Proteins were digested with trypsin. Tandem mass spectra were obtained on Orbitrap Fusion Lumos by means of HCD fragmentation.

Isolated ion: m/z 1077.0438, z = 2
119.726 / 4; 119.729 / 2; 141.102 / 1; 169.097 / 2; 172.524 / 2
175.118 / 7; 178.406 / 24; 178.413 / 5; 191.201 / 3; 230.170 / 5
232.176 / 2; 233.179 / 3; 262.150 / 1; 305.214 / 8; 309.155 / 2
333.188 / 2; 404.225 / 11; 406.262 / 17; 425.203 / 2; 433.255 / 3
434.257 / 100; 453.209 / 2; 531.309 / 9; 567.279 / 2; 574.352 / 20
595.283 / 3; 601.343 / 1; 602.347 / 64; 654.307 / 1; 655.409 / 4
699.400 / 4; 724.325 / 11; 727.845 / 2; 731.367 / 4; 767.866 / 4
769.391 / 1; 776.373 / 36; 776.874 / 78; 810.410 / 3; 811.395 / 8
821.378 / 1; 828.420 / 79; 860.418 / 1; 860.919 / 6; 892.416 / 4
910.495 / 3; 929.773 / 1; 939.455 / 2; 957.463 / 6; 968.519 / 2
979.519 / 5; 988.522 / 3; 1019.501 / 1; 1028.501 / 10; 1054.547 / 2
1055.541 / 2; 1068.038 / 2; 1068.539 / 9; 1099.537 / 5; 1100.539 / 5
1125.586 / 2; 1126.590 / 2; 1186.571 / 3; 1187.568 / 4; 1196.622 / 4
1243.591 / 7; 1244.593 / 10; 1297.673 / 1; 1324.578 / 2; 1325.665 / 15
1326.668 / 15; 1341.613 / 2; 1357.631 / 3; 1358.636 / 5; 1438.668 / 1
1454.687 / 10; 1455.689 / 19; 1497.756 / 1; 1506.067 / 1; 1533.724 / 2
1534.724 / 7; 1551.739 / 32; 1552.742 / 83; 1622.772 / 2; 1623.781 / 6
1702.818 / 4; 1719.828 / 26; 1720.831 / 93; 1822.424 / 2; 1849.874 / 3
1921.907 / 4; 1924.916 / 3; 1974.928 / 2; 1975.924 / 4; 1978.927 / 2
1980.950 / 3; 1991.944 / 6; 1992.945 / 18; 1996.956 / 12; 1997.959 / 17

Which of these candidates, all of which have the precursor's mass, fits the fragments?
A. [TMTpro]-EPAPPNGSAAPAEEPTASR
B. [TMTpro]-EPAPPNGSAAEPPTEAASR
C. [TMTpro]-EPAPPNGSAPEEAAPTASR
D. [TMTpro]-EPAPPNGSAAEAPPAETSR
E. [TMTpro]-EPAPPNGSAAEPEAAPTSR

B: [TMTpro]-EPAPPNGSAAEPPTEAASR. Matched b and y ions by option: 24 for A, 28 for B, 22 for C, 25 for D and 26 for E.

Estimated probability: 0.99
Peak identities:
141.102 internal PA-CO
169.097 internal PA
175.118 y1
262.150 y2
305.214 whole tag
309.155 internal PPN
333.188 y3
404.225 y4
406.262 a1
425.203 internal EPPT
434.257 b1
453.209 internal PPNGS
531.309 b2
567.279 internal PPTEAA
574.352 a3
602.347 b3
699.400 b4
727.845 y15++
731.367 y7
767.866 y16-NH3++
776.373 y16++
810.410 y8-H2O
811.395 y8-NH3
828.420 y8
860.418 y18++
910.495 b6
939.455 y9-H2O
957.463 y9
1028.501 y10
1054.547 b8
1068.038 prec-H2O++
1068.539 prec-NH3++
1099.537 y11
1100.539 y11 isotope
1125.586 b9
1126.590 b9 isotope
1186.571 y12
1187.568 y12 isotope
1196.622 b10
1243.591 y13
1244.593 y13 isotope
1297.673 a11
1325.665 b11
1326.668 b11 isotope
1357.631 y14
1358.636 y14 isotope
1454.687 y15
1533.724 y16-H2O
1534.724 y16-NH3
1551.739 y16
1622.772 y17
1719.828 y18